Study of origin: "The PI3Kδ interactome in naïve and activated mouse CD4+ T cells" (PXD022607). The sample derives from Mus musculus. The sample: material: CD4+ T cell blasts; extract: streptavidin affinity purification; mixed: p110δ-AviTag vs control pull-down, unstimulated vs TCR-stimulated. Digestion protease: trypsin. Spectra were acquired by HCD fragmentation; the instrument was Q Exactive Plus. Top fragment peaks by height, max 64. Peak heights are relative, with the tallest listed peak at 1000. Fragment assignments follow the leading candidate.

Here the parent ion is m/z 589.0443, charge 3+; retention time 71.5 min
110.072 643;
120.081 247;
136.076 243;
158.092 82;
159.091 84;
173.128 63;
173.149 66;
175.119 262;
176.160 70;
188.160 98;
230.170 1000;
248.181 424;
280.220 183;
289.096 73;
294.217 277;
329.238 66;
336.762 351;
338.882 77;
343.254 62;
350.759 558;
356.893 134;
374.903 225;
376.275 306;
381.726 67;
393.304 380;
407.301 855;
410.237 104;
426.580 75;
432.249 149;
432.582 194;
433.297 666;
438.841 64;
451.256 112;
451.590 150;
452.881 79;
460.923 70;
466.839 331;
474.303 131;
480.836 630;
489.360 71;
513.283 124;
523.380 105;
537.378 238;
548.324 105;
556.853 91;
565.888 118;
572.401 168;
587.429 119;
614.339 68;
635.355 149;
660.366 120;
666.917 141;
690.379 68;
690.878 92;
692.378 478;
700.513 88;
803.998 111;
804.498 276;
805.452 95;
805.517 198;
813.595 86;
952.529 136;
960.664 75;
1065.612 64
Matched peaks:
y(1) 376.275
y(2) 433.297
y(3) 548.324
y(4) 635.355
y(5) 692.378
y(7) 952.529
y(8) 1065.612
b(1) 587.429
b(1)(2+) 294.217
b(2) 700.513
b(2)(2+) 350.759
b(3) 813.595
b(3)(2+) 407.301
b(4) 960.664
b(4)(2+) 480.836
b(5)(2+) 537.378
b(6)(2+) 565.888
b(8)(2+) 666.917
imm. F 120.081
tag ion 230.170
Suggested sequence: (tmt)-K(tmt)LLFLGSDGK(tmt) (confidence 0.99)
Modified residues: a TMT 6/10/11-plex tag on the N-terminus, a TMT 6/10/11-plex tag on K1 and a TMT 6/10/11-plex tag on K10
Molecular formula: C74[13C]12H144N15[15N]3O20
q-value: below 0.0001
Source protein: Serine/threonine-protein kinase SMG1 (Smg1, Q8BKX6)
Residues: 2137-2146
Taxon: Mus musculus
Measured neutral mass: 1764.111 Da
Residues the ladder does not order: none